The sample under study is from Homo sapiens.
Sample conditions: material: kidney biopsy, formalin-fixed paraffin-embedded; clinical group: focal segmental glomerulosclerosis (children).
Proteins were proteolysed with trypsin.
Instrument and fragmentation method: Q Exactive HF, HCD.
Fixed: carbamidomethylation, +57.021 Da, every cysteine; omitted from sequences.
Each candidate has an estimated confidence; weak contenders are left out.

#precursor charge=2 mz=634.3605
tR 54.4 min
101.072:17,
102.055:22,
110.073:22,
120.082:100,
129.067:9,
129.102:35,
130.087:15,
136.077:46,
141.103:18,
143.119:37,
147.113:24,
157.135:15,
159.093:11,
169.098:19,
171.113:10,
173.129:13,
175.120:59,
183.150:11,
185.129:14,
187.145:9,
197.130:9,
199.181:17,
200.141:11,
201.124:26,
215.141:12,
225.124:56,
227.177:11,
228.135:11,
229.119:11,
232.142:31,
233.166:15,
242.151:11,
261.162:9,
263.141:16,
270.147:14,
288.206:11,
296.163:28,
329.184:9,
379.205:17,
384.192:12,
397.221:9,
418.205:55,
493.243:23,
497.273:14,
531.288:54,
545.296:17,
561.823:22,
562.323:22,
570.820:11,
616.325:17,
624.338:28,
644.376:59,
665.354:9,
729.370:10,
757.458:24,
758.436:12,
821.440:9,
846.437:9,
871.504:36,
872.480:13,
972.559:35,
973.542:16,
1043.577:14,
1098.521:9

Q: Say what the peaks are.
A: [(175.120, "y(1) +R"), (232.142, "y(2) +G"), (418.205, "y(4) +GE"), (531.288, "y(5) +L"), (644.376, "y(6) +I"), (757.458, "y(7) +L"), (871.504, "y(8) +N"), (972.559, "y(9) +T"), (1043.577, "y(10) +A"), (570.820, "y(11)²⁺ +P"), (225.124, "b(2) +(+27.99)-VP"), (296.163, "b(3) +A"), (624.338, "b(6) +TNL"), (561.823, "y(11)-H2O²⁺"), (379.205, "b(4)-H2O"), (493.243, "b(5)-H2O"), (197.130, "a(2)"), (141.103, "internal PA-CO"), (143.119, "internal LG-CO"), (169.098, "internal PA"), (171.113, "internal LG"), (199.181, "internal LI-CO"), (200.141, "internal NL-CO"), (227.177, "internal LI"), (228.135, "internal NL"), (270.147, "internal PAT"), (329.184, "internal TNL"), (384.192, "internal PATN"), (497.273, "internal PATNL"), (102.055, "imm(E)"), (562.323, "y(11)-H2O²⁺+i")]

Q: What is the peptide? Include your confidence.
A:
1) (+27.99)-VPATNLILGEGR (prob. 0.90)

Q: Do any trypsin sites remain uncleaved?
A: There are none.

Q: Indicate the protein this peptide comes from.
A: Acyl-CoA dehydrogenase family member 11 (ACAD11, Q709F0), residues 608 to 619.

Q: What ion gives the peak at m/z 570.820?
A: At m/z 570.820: y(11)²⁺, corresponding to the last 11 residues (PATNLILGEGR), charge 2+.